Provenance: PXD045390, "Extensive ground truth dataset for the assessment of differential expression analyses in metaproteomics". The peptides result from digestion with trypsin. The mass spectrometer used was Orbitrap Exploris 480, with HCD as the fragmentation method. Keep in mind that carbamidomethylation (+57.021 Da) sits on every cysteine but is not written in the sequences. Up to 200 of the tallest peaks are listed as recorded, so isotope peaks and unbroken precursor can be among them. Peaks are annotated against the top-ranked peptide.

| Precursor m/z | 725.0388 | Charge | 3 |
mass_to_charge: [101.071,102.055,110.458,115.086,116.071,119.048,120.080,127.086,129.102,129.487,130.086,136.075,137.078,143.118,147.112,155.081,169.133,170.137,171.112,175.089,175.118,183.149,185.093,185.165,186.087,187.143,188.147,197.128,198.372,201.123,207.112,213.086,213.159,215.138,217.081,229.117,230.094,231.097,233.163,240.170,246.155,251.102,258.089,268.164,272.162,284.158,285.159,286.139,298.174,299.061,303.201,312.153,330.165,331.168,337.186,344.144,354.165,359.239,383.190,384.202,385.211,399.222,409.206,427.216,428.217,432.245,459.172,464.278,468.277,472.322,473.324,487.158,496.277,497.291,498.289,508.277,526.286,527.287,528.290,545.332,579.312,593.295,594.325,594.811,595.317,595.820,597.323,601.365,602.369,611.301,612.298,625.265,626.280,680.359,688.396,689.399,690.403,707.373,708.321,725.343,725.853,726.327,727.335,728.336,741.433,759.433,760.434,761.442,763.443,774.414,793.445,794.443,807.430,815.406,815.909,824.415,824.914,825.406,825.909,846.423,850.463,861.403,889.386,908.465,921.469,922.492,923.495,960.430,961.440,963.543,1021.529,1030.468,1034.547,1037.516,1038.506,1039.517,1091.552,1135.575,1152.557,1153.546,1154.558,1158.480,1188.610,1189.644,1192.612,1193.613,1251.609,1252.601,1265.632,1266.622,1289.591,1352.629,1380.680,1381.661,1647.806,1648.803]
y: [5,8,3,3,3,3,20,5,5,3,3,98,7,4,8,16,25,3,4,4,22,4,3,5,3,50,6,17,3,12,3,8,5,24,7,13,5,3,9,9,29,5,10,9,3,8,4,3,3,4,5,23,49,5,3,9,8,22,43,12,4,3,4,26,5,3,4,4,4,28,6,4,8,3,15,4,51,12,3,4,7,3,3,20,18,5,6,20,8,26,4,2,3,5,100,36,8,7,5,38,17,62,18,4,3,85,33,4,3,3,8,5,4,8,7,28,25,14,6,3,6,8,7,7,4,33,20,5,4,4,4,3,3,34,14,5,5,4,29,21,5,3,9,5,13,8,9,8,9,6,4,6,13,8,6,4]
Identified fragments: [(175.118, "y1 +R"), (246.155, "y2 +A"), (359.239, "y3 +I"), (472.322, "y4 +L"), (601.365, "y5 +E"), (688.396, "y6 +S"), (759.433, "y7 +A"), (922.492, "y8 +Y"), (1037.516, "y9 +D"), (1152.557, "y10 +D"), (1265.632, "y11 +L"), (1647.806, "y15"), (824.415, "y15^2"), (215.138, "b2 +TL"), (330.165, "b3 +D"), (427.216, "b4 +P"), (526.286, "b5 +V"), (680.359, "b7 +PG"), (793.445, "b8 +I"), (908.465, "b9 +D"), (1251.609, "b12 +LDD"), (815.406, "y15-H2O^2"), (197.128, "b2-H2O"), (312.153, "b3-H2O"), (409.206, "b4-H2O"), (508.277, "b5-H2O"), (187.143, "a2"), (399.222, "a4"), (498.289, "a5"), (127.086, "int PG-CO"), (143.118, "int GI-CO"), (155.081, "int PG"), (171.112, "int GI"), (185.093, "int DP-CO"), (201.123, "int LD-CO"), (213.086, "int DP"), (217.081, "int SE"), (229.117, "int LD"), (268.164, "int PGI"), (286.139, "int GID"), (344.144, "int DLD"), (383.190, "int PGID"), (459.172, "int DLDD"), (496.277, "int PGIDL"), (579.312, "int PVPGID"), (611.301, "int PGIDLD"), (102.055, "immonium E"), (136.075, "immonium Y"), (137.078, "immonium Y isotope"), (188.147, "a2 isotope"), (331.168, "b3 isotope"), (428.217, "b4 isotope"), (473.324, "y4 isotope"), (527.287, "b5 isotope"), (528.290, "b5 2nd isotope"), (602.369, "y5 isotope"), (689.399, "y6 isotope"), (690.403, "y6 2nd isotope"), (760.434, "y7 isotope"), (761.442, "y7 2nd isotope"), (794.443, "b8 isotope"), (815.909, "y15-H2O^2 isotope"), (824.914, "y15^2 isotope"), (923.495, "y8 isotope"), (1648.803, "y15 isotope")]
What it could be:
#1 TLDPVPGIDLDDYASELIAR (0.99)
Mods: none
Calculated mass: 2172.0950 Da
Mass error: -0.2 ppm
Matched intensity: 65%
Cleavages seen: 17 of 19
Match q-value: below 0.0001
Neutral mass: 2172.095 Da